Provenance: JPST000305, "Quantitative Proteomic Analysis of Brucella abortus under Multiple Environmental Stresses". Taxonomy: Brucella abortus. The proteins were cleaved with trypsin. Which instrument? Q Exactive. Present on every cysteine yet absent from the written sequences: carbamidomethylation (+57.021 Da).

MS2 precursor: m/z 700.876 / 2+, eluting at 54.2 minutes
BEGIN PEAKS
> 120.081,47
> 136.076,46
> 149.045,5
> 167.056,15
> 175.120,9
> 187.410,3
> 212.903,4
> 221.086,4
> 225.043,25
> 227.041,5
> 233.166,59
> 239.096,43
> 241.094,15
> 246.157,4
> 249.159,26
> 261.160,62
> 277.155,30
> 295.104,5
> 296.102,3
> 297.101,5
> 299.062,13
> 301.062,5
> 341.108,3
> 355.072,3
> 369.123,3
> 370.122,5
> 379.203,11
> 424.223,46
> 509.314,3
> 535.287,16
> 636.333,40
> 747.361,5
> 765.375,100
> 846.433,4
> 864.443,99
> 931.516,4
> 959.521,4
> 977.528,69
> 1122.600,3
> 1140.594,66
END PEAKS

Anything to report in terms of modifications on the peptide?
No modification to report.

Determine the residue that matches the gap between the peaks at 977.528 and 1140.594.
That is a gap of 163.066, so it matches tyrosine (Y) (residue mass 163.063).

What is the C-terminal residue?
Arginine, R.

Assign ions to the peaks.
175.120 y1; 246.157 y2; 535.287 y5; 636.333 y6; 765.375 y7; 864.443 y8; 977.528 y9; 1140.594 y10; 261.160 b2; 424.223 b3; 747.361 y7-18; 846.433 y8-18; 959.521 y9-18; 233.166 a2; 249.159 internal LY-28; 277.155 internal LY; 120.081 Imm-F; 136.076 Imm-Y

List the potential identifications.
FLYLVETSTTAR 99%

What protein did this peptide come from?
L,D-TPase catalytic domain-containing protein (BruAb1_1142, Q57D03), residues 103 to 114.